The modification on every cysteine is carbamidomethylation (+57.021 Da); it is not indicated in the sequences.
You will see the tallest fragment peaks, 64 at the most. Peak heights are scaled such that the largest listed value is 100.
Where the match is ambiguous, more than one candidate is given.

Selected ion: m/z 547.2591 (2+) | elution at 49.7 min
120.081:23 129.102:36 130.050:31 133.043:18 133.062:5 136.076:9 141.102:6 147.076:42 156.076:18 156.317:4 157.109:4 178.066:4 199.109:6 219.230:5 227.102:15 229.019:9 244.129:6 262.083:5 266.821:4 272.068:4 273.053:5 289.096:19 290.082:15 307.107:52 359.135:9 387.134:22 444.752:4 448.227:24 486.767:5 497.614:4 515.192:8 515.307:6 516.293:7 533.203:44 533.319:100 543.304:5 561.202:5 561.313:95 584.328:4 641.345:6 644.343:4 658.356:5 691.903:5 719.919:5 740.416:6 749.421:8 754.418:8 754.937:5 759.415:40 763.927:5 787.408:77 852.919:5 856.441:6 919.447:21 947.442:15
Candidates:
1. RGFSIPECQ, near certain
Calculated mass: 1092.5022 Da
Error: +1.3 ppm
Protein's organism: Homo sapiens
Precursor neutral mass: 1092.504 Da
Peptide ends: one end was not made by the enzyme
Order taken from the database: R1-S4
Interpreted peaks: immonium F 120.081 | y1-NH3 130.050 | immonium C(cam) 133.043 | y1 147.076 | internal PE-CO 199.109 | internal PE 227.102 | y2-H2O 289.096 | y2-NH3 290.082 | y2 307.107 | internal PEC 387.134 | b4 448.227 | y4-H2O 515.192 | y4 533.203 | a5 533.319 | b5-H2O 543.304 | b5 561.313 | b6-NH3 641.345 | b6 658.356 | a7 759.415 | b7 787.408 | a8 919.447 | b8 947.442

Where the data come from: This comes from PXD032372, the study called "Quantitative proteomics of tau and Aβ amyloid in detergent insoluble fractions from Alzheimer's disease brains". Derived from Homo sapiens. Sample details: material: frontal cortex; clinical group: Alzheimer's disease. Peptides were produced with Lys-N as the protease. MS2 spectra: HCD, acquired on Orbitrap Eclipse.